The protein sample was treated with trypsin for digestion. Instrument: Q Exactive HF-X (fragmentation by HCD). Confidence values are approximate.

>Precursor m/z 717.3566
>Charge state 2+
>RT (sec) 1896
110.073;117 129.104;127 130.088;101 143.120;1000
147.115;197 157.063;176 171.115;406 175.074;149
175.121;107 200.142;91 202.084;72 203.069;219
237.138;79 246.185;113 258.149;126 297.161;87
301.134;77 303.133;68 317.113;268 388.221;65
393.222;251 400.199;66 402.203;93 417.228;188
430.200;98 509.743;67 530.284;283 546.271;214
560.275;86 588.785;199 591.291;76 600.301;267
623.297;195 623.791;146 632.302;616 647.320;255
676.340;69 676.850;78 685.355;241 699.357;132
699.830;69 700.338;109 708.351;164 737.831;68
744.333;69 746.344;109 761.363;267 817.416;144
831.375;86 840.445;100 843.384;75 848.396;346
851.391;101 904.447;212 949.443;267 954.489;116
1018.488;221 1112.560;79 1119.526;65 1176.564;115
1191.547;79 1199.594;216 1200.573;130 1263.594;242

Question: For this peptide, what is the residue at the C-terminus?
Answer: K (lysine).

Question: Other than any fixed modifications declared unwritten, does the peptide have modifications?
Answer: Yes; oxidation on M11.

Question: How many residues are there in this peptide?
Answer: Its length is 13 residues.

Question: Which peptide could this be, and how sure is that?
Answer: {"GISGTNSTWHM(+15.99)VK": "99%"}

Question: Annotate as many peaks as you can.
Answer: 143.12 [a2], 632.30 [y11++], 171.12 [b2], 530.28 [y4], 600.30 [y11-CH4SO++], 393.22 [y3], 1263.59 [y11], 685.36 [parent-CH4SO++], 1018.49 [y8], 1199.59 [y11-CH4SO], 904.45 [y7], 588.79 [y10++], 147.12 [y1], 623.30 [y11-H2O++], 708.35 [parent-H2O++], 623.79 [y11-NH3++], 817.42 [y6], 129.10 [y1-H2O], 258.15 [b3], 110.07 [immonium H], 954.49 [y8-CH4SO], 1176.56 [y10], 246.19 [y2], 700.34 [b8-H2O], 130.09 [y1-NH3], 840.45 [y7-CH4SO], 297.16 [b4-H2O], 560.28 [y9++], 1112.56 [y10-CH4SO], 202.08 [int(NS)], 303.13 [int(TNS)]
Likely also present: SDNLQVHYNGATSNTENQR, charge 3, m/z 716.67; its peaks: 175.12 [y1], 203.07 [b2], 317.11 [b3], 417.23 [y3], 430.20 [b4], 546.27 [y4], 647.32 [y5], 761.36 [y6], 848.40 [y7], 949.44 [y8], 1191.55 [y11]